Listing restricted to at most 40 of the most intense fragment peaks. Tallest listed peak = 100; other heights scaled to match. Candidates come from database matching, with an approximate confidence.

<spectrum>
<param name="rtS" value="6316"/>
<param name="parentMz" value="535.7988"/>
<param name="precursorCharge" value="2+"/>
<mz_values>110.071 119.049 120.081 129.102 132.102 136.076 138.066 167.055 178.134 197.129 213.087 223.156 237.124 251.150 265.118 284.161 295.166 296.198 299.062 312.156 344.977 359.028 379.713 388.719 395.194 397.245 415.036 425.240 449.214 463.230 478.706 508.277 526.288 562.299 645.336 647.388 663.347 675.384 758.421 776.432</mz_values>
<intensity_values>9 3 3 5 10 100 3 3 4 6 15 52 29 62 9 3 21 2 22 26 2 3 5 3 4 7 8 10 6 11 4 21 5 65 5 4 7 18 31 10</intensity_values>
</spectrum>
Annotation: 132.102 -> y1, 295.166 -> y2, 251.150 -> b2, 463.230 -> b4, 562.299 -> b5, 675.384 -> b6, 776.432 -> b7, 388.719 -> b7^2+, 758.421 -> b7-H2O, 379.713 -> b7-H2O^2+, 223.156 -> a2, 647.388 -> a6, 213.087 -> internal-PD, 237.124 -> internal-TY-CO, 265.118 -> internal-TY, 312.156 -> internal-PDV, 425.240 -> internal-IPDV, 526.288 -> internal-PDVIT, 110.071 -> imm H, 136.076 -> imm Y
Leading candidate: HIPDVITYL
Confidence: 99%
Not ruled out: none
Mods: none; Elemental formula: C51H79N11O14; Theoretical neutral mass: 1069.5808 Da; Mass error: +2.1 ppm; Cleavages seen: 6 of 8; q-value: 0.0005; Source protein: Squalene synthase (FDFT1, P37268); Residues: 269-277; Neutral mass: 1069.583 Da; Residues the ladder does not order: H1-I2, P3-D4

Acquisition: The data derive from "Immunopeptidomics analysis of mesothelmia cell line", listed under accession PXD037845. The sample derives from Homo sapiens. No protease digestion was performed before the peptides were measured. MS instrument: Orbitrap Fusion.